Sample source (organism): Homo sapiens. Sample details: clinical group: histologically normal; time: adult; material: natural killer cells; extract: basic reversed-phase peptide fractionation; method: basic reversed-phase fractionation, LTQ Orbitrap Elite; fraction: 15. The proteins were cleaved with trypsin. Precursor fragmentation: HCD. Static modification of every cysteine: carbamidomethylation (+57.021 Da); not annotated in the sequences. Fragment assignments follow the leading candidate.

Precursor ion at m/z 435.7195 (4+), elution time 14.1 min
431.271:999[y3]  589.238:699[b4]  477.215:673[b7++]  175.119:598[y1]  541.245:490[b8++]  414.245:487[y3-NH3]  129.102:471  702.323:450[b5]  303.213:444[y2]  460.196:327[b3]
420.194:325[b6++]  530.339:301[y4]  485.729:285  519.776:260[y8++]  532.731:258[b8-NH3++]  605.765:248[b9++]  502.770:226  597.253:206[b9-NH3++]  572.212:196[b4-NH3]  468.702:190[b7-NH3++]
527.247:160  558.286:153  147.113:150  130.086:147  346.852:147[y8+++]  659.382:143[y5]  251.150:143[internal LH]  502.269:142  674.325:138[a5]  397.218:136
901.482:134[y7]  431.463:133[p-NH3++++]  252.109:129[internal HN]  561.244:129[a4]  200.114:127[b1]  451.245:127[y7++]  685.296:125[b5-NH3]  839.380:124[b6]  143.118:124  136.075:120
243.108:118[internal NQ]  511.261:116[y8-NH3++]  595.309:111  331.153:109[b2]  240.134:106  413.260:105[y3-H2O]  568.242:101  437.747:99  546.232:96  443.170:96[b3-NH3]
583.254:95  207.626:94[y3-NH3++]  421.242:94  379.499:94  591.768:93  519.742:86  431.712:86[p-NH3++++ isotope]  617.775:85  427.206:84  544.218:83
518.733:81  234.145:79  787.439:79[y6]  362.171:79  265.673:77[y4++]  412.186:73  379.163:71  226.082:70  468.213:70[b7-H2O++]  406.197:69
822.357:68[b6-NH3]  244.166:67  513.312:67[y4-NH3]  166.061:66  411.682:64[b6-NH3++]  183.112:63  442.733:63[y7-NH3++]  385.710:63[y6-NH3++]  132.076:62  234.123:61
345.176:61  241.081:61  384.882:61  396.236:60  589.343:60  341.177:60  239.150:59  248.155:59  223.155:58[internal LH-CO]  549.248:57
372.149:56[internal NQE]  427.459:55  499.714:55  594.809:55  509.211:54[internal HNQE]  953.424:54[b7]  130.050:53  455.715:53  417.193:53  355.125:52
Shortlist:
1. [Carbamyl]-RMEELHNQEVQKR: confident, 99%
Chemical formula: C70H118N26O24S; Calculated monoisotopic mass: 1738.8533 Da; Error: -2.5 ppm; Explained intensity: 67%; Cleavages seen: 12 of 12; Source protein: Non-POU domain-containing octamer-binding protein (NONO, Q15233); Protein positions: 325-337; Organism: Homo sapiens; Neutral mass: 1738.849 Da; Residues whose order the peaks leave open: none